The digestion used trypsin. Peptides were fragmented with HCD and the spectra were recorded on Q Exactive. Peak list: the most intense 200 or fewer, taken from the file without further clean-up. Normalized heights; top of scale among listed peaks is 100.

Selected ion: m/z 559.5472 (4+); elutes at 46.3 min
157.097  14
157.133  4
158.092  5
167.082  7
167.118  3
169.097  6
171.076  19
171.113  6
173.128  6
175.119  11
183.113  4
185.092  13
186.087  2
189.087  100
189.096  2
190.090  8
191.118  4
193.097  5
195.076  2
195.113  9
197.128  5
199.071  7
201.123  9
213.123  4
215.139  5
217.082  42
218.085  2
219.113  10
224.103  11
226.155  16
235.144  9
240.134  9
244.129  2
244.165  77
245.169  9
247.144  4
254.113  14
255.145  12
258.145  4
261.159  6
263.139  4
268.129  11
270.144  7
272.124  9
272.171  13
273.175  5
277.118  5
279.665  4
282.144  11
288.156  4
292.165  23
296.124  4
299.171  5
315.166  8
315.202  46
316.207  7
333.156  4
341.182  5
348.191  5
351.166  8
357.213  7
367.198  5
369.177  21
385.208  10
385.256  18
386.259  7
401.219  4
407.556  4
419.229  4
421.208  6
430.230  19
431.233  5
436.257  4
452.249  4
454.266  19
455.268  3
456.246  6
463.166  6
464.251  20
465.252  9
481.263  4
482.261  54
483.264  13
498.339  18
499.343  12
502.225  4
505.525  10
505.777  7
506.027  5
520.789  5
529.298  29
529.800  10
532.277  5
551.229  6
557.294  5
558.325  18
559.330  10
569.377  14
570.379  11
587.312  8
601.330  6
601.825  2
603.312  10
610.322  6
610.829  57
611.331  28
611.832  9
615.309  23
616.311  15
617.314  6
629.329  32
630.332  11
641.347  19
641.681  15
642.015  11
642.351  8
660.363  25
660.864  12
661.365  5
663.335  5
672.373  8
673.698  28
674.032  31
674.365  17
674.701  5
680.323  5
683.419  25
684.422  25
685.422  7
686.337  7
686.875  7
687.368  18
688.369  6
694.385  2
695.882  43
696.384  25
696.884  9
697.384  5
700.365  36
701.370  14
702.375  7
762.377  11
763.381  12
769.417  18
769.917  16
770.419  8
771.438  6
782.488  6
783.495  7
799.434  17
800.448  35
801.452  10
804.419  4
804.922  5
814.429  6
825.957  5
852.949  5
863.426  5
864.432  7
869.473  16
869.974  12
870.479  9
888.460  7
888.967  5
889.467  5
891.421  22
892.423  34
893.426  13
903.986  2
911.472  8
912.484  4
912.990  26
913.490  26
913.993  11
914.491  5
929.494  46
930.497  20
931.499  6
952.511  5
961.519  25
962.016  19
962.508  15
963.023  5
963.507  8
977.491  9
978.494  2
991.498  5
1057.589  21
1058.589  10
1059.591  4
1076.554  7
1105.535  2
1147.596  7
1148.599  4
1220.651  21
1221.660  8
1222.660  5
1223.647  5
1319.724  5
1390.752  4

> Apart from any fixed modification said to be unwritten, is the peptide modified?
No.

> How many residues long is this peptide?
Residues: 20.

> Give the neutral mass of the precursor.
The m/z less the proton mass (1.00728), all multiplied by 4, is 2234.160 Da.

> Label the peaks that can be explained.
244.165 -> y2, 315.202 -> y3, 430.230 -> y4, 279.665 -> y5 2+, 687.368 -> y6, 800.448 -> y7, 929.494 -> y8, 1057.589 -> y9, 529.298 -> y9 2+, 1220.651 -> y10, 610.829 -> y10 2+, 407.556 -> y10 3+, 1319.724 -> y11, 660.363 -> y11 2+, 1390.752 -> y12, 695.882 -> y12 2+, 769.417 -> y13 2+, 825.957 -> y14 2+, 869.473 -> y15 2+, 912.990 -> y16 2+, 961.519 -> y17 2+, 641.347 -> y17 3+, 481.263 -> y17 4+, 673.698 -> y18 3+, 505.525 -> y18 4+, 217.082 -> b2, 226.155 -> y2-H2O, 456.246 -> y8-H2O 2+, 520.789 -> y9-NH3 2+, 686.875 -> y12-H2O 2+, 903.986 -> y16-H2O 2+, 952.511 -> y17-H2O 2+, 199.071 -> b2-H2O, 296.124 -> b3-H2O, 680.323 -> b7-H2O, 189.087 -> a2, 157.097 -> int PS-CO, 167.082 -> int PS-H2O, 167.118 -> int PP-CO, 169.097 -> int AP, 171.113 -> int AV, 173.128 -> int SL-CO, 183.113 -> int SL-H2O, 185.092 -> int PS, 191.118 -> int FA-CO, 195.113 -> int PP, 201.123 -> int SL, 219.113 -> int FA, 235.144 -> int VY-CO, 240.134 -> int KE-H2O, 244.129 -> int KD, 254.113 -> int PSS-H2O, 258.145 -> int KE, 261.159 -> int LF, 263.139 -> int VY, 270.144 -> int SSL-H2O, 272.124 -> int PSS, 282.144 -> int PPS, 288.156 -> int SSL, 292.165 -> int YK, 315.166 -> int KDA, 348.191 -> int SLF, 369.177 -> int PPSS, 385.208 -> int PSSL, 419.229 -> int SLFA, 421.208 -> int YKE, 482.261 -> int PPSSL, 532.277 -> int PSSLF, 603.312 -> int PSSLFA, 629.329 -> int PPSSLF, 190.090 -> a2 isotope, 218.085 -> b2 isotope, 245.169 -> y2 isotope, 316.207 -> y3 isotope, 431.233 -> y4 isotope, 483.264 -> int PPSSL isotope, 505.777 -> y18 4+ isotope, 506.027 -> y18 4+ 2nd isotope, 529.800 -> y9 2+ isotope, 611.331 -> y10 2+ isotope, 611.832 -> y10 2+ 2nd isotope, 630.332 -> int PPSSLF isotope, 641.681 -> y17 3+ isotope, 642.015 -> y17 3+ 2nd isotope, 642.351 -> y17 3+ 3rd isotope, 660.864 -> y11 2+ isotope, 661.365 -> y11 2+ 2nd isotope, 674.032 -> y18 3+ isotope, 674.365 -> y18 3+ 2nd isotope, 674.701 -> y18 3+ 3rd isotope, 688.369 -> y6 isotope, 696.384 -> y12 2+ isotope, 696.884 -> y12 2+ 2nd isotope, 697.384 -> y12 2+ 3rd isotope, 769.917 -> y13 2+ isotope, 770.419 -> y13 2+ 2nd isotope, 801.452 -> y7 isotope, 869.974 -> y15 2+ isotope, 870.479 -> y15 2+ 2nd isotope, 913.490 -> y16 2+ isotope, 913.993 -> y16 2+ 2nd isotope, 914.491 -> y16 2+ 3rd isotope, 930.497 -> y8 isotope, 931.499 -> y8 2nd isotope, 962.016 -> y17 2+ isotope, 1058.589 -> y9 isotope, 1059.591 -> y9 2nd isotope, 1221.660 -> y10 isotope, 1222.660 -> y10 2nd isotope

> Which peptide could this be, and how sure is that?
DTPPSSLFAVYKELEKDAPK
Reliability: 0.99